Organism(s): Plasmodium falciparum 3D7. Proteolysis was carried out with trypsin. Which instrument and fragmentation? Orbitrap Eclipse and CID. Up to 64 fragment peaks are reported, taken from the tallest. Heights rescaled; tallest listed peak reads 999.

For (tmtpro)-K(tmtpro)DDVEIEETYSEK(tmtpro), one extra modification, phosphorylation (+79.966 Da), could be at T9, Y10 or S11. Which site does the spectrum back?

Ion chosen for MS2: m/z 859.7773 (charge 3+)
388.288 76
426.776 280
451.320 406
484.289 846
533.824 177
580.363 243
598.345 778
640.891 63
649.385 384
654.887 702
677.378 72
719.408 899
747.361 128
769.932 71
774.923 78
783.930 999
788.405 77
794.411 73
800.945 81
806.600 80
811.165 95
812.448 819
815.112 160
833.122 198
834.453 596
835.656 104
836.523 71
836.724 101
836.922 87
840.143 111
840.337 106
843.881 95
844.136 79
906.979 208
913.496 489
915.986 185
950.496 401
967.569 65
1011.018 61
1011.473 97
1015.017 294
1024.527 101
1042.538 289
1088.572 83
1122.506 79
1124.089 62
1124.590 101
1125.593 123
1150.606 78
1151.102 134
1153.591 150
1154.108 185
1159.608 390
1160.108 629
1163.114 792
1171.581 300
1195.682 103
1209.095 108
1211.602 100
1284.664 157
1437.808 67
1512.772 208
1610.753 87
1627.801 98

Placement on S11 fits y3 at 747.361 and b10^2 at 915.986; placement on Y10 does not. y3 at 747.361, b9^2 at 834.453 and b10^2 at 915.986: consistent with S11, not with T9. The peptide is (tmtpro)-K(tmtpro)DDVEIEETYS(ph)EK(tmtpro), with the modification on S11.

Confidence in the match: very strong, 99%
Matched peaks:
- 783.930: b8^2
- 719.408: b7^2
- 484.289: b3^2
- 812.448: y4-H3PO4
- 598.345: b5^2
- 654.887: b6^2
- 834.453: b9^2
- 913.496: y5-H3PO4
- 451.320: y1
- 950.496: b11-H3PO4^2
- 649.385: y3-H3PO4
- 1171.581: y7-H3PO4
- 1015.017: b12-H3PO4^2
- 1042.538: y6-H3PO4
- 426.776: b2^2
- 580.363: y2
- 906.979: b10-H2O^2
- 1512.772: y10-H3PO4
- 915.986: b10^2
- 533.824: b4^2
- 1284.664: y8-H3PO4
- 747.361: y3
- 1195.682: b5
- 1627.801: y11-H3PO4
- 1011.473: y5
- 1610.753: y10
- 1122.506: y6-H2O
- 774.923: b8-H2O^2
- 1437.808: b7
- 967.569: b3